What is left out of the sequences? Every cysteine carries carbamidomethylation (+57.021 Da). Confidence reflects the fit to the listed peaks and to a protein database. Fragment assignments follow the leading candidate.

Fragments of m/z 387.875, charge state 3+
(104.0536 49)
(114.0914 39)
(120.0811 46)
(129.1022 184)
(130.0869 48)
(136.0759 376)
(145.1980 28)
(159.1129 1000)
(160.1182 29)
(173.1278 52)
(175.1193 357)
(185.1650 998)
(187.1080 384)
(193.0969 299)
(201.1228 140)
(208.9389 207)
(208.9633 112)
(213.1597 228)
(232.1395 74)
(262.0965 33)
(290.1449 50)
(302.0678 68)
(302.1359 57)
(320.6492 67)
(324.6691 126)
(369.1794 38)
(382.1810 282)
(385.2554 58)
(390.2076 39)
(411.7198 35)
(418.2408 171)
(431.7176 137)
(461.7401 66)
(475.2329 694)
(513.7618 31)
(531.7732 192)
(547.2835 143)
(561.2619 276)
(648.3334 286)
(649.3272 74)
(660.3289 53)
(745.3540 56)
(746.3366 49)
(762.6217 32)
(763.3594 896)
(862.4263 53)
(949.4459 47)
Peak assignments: 159.1129 -> internal-SV-CO; 160.1182 -> internal-SV-CO isotope; 173.1278 -> internal-LS-CO; 175.1193 -> y1; 185.1650 -> a2; 187.1080 -> internal-SV; 201.1228 -> internal-LS; 213.1597 -> b2; 290.1449 -> y2; 302.1359 -> internal-SVD; 324.6691 -> y5^2+; 382.1810 -> y6^2+; 418.2408 -> y3; 431.7176 -> y7^2+; 475.2329 -> y8^2+; 531.7732 -> y9^2+; 547.2835 -> y4; 648.3334 -> y5; 745.3540 -> y6-H2O; 746.3366 -> y6-NH3; 763.3594 -> y6; 862.4263 -> y7
Shortlist:
1. VLSVDTEKDR (confidence 0.99)
Mods: none
Chemical formula: C48H84N14O19
Calculated mass: 1160.6037 Da
Explained intensity: 73%
Bond coverage: 9 of 9
Source protein: 30S ribosomal protein S1 (BSQ49_06375, A0A3S6QPJ1)
Order taken from the database: none

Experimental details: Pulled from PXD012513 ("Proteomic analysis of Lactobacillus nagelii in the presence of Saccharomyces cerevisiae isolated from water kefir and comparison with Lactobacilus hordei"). The sample: organism: Liquorilactobacillus hordei; strain: TMW 1.1822; material: whole culture cells; treatment: none (single culture); time: 10 hour; medium: water kefir medium. Digestion: trypsin. Setup: Q Exactive HF, HCD.